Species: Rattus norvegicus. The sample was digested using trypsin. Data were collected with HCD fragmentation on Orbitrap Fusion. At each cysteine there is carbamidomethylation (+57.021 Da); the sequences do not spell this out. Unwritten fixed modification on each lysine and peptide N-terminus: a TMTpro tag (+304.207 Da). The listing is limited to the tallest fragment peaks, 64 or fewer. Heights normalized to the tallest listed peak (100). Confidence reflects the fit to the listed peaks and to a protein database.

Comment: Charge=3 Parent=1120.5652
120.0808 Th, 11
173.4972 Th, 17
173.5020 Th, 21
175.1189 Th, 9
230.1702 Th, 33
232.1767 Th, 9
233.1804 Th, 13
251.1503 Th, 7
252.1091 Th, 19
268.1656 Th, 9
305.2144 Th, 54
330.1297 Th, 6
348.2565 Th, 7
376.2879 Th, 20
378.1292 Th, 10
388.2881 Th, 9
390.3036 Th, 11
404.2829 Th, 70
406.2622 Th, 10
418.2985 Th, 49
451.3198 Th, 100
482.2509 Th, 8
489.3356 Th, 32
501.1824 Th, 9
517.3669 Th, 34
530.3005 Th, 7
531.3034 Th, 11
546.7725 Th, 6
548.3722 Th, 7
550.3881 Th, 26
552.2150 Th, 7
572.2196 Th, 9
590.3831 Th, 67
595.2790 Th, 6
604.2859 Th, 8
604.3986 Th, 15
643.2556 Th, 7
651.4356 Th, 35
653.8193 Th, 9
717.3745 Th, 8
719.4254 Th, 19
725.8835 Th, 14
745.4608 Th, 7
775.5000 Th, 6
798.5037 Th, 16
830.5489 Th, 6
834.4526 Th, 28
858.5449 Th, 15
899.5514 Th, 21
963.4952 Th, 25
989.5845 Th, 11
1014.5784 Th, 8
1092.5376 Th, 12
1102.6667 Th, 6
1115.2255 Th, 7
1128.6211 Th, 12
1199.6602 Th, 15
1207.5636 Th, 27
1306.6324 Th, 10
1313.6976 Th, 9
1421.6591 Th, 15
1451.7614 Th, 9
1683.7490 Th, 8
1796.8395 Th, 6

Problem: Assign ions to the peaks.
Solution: y1 = 451.3198, b1 = 404.2829, cleaved tag = 305.2144, y3 = 651.4356, b2 = 517.3669, b5 = 834.4526, b8 = 1207.5636, y2 = 550.3881, b6 = 963.4952, y5 = 899.5514, a1 = 376.2879, b4 = 719.4254, HN internal = 252.1091, y4 = 798.5037, y8 = 1199.6602, b3 = 604.3986, b10 = 1421.6591, y10 2+ = 725.8835, b7 = 1092.5376, y7 = 1128.6211, immonium F = 120.0808, DFD internal = 378.1292, b9 = 1306.6324, y9 = 1313.6976, b12 = 1683.7490, y10-NH3 2+ = 717.3745, y6 = 1014.5784, IH internal = 251.1503, DVD internal = 330.1297, b13 = 1796.8395

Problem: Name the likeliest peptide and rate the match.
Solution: VLSDDEEDVDFDIIHNANDTFTVK
Chance of being right: 99%